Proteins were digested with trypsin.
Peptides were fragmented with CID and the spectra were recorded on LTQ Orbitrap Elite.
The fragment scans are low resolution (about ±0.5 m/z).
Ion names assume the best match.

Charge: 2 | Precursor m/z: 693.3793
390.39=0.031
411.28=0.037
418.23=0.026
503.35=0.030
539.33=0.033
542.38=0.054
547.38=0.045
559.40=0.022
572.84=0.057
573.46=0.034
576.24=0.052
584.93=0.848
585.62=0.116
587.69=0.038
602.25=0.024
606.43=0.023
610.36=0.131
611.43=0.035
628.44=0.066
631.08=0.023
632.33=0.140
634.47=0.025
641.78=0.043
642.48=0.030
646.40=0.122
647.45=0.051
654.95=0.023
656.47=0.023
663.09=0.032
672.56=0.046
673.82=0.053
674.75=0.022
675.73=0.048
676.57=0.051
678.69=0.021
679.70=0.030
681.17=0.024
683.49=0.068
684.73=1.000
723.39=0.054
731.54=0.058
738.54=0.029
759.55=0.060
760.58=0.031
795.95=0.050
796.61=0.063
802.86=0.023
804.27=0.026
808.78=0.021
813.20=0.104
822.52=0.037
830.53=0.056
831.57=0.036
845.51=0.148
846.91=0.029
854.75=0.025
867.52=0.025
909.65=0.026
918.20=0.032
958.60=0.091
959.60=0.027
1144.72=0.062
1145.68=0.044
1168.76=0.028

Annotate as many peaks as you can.
418.23 (y4); 547.38 (y5); 646.40 (y6); 759.55 (y7); 830.53 (y8); 958.60 (y9); 1144.72 (y10); 628.44 (y6-H2O); 411.28 (b3-NH3); 539.33 (b4-NH3); 610.36 (b5-NH3); 723.39 (b6-NH3); 822.52 (b7-NH3); 684.73 (parent-H2O^2+); 611.43 (b5-NH3 isotope); 647.45 (y6 isotope); 760.58 (y7 isotope); 831.57 (y8 isotope); 959.60 (y9 isotope); 1145.68 (y10 isotope)

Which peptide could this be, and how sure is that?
{"QIWQAIVEAAEK": "99%"}